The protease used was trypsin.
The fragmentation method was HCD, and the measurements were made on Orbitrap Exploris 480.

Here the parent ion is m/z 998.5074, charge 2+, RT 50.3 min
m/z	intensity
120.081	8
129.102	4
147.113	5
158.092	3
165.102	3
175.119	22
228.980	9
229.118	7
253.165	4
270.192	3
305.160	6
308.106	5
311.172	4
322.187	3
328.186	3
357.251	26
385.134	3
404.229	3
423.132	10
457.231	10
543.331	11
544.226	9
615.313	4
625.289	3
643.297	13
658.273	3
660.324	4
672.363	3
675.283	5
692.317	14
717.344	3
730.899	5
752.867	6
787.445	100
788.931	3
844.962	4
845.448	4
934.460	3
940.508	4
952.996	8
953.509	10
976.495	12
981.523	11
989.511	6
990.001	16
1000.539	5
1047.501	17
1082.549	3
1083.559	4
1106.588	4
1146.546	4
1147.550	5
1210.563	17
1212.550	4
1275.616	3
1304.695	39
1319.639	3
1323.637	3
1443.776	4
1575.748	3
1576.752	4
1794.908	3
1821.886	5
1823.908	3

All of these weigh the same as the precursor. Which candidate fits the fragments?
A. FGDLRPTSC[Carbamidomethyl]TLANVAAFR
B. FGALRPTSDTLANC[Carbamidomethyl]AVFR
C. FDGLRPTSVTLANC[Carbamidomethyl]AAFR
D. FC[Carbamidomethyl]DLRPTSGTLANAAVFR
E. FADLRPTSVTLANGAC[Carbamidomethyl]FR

Candidate D, FC[Carbamidomethyl]DLRPTSGTLANAAVFR.

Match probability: 0.99
Fragment assignments:
m/z 175.119: y1 +R
m/z 322.187: y2 +F
m/z 1106.588: y11
m/z 1304.695: y13 +PT
m/z 730.899: y14 2+ +R
m/z 787.445: y15 2+ +L
m/z 844.962: y16 2+ +D
m/z 308.106: b2 +FC[Carbamidomethyl]
m/z 423.132: b3 +D
m/z 692.317: b5 +LR
m/z 1319.639: b12
m/z 660.324: b12 2+
m/z 717.344: b13 2+ +N
m/z 752.867: b14 2+ +A
m/z 1575.748: b15 +A
m/z 1821.886: b17 +VF
m/z 158.092: y1-NH3
m/z 305.160: y2-NH3
m/z 404.229: y3-NH3
m/z 1443.776: y14-NH3
m/z 675.283: b5-NH3
m/z 989.511: precursor-H2O 2+
m/z 990.001: precursor-NH3 2+
m/z 229.118: int DL
m/z 270.192: int LR
m/z 120.081: imm(F)
m/z 1576.752: b15 iso1